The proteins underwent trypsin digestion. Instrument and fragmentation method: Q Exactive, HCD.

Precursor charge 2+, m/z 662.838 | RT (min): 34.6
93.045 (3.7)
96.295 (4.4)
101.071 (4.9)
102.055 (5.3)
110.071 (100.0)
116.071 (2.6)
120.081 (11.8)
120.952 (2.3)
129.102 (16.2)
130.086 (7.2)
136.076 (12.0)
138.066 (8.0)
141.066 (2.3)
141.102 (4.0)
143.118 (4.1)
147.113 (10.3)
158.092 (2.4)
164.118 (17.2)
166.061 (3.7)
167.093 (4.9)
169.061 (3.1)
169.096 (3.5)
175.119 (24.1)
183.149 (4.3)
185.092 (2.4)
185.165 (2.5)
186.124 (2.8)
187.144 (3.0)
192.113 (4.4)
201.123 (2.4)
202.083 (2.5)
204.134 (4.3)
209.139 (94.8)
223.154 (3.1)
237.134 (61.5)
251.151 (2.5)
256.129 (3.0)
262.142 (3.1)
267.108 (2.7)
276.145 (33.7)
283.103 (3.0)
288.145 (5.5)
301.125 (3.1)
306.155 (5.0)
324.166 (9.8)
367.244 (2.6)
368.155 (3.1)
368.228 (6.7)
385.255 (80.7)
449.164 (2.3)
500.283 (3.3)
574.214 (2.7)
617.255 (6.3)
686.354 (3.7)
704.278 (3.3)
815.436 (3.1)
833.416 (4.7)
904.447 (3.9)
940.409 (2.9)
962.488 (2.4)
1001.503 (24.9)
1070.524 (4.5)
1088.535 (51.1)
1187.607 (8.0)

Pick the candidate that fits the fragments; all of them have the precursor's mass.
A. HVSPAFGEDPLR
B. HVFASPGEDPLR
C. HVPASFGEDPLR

A = HVSPAFGEDPLR.

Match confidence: 0.99
Ions assigned:
- 102.055: Imm-E
- 110.071: Imm-H
- 120.081: Imm-F
- 141.102: PA-28 internal
- 158.092: y1-17
- 169.096: PA internal
- 175.119: y1
- 185.092: SP internal
- 209.139: a2
- 237.134: b2
- 256.129: SPA internal
- 306.155: b3-18
- 324.166: b3
- 367.244: y3-18
- 368.228: y3-17
- 385.255: y3
- 449.164: FGED internal
- 500.283: y4
- 617.255: PAFGED internal
- 833.416: y7
- 904.447: y8
- 940.409: b9
- 1001.503: y9
- 1070.524: y10-18
- 1088.535: y10
- 1187.607: y11